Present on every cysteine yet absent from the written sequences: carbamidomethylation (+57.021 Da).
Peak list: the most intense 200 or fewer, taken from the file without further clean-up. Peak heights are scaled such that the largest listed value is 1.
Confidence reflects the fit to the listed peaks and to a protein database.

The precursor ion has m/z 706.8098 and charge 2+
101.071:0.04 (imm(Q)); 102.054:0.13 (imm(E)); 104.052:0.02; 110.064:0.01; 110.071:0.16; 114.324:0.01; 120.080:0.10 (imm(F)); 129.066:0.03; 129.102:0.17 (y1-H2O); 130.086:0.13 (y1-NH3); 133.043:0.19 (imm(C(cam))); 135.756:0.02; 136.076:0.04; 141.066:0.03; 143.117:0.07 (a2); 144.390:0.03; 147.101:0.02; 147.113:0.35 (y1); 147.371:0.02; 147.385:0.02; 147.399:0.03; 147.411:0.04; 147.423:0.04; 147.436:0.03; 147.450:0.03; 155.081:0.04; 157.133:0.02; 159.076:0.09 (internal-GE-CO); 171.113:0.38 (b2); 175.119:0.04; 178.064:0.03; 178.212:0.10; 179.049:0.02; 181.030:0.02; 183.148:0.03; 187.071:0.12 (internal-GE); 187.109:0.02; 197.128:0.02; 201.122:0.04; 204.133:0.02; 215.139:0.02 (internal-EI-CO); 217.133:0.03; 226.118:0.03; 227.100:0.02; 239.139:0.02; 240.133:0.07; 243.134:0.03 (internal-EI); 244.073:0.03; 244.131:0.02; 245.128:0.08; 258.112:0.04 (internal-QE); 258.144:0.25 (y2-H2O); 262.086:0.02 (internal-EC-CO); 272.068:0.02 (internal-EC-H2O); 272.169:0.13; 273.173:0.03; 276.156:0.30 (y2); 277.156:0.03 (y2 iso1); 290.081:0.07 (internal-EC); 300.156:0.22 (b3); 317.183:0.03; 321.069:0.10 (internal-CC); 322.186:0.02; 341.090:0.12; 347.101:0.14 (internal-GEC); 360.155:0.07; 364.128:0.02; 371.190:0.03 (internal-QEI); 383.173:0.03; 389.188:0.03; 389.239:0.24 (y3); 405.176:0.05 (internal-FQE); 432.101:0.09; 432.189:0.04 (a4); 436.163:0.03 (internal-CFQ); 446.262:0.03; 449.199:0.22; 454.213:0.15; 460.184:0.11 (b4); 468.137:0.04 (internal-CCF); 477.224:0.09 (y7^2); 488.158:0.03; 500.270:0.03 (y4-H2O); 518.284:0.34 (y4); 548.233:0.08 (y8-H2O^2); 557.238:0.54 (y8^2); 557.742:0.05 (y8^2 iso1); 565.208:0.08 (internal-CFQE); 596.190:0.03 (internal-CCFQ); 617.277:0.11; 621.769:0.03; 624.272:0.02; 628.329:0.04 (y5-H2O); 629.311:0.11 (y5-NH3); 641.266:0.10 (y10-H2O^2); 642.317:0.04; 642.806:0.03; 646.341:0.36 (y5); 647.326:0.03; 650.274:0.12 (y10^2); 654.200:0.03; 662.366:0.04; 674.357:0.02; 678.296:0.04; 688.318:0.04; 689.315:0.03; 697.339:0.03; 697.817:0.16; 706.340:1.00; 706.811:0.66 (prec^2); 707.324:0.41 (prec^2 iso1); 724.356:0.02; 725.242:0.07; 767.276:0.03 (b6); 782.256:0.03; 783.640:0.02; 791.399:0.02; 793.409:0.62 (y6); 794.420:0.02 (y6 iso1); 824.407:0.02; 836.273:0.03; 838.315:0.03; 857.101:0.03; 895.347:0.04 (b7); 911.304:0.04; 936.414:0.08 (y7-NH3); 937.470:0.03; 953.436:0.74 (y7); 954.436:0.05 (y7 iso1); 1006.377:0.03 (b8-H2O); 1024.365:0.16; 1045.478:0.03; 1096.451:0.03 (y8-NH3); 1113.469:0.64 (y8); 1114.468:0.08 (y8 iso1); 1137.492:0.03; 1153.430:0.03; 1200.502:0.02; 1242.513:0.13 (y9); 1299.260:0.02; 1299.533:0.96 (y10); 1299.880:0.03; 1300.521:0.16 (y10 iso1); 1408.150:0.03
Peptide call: IGECCFQEIEK
Conf.: near certain
Chemical formula: C59H93N15O21S2
Error: -4.3 ppm
Intensity explained: 69%
Cleavage: one end was not made by the enzyme
Order taken from the database: none

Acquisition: Sample conditions: run type: standard; material: synthetic tryptic peptide pool. Fragmentation was carried out by HCD, with Orbitrap Fusion ETD as the instrument. Material: synthetic peptides.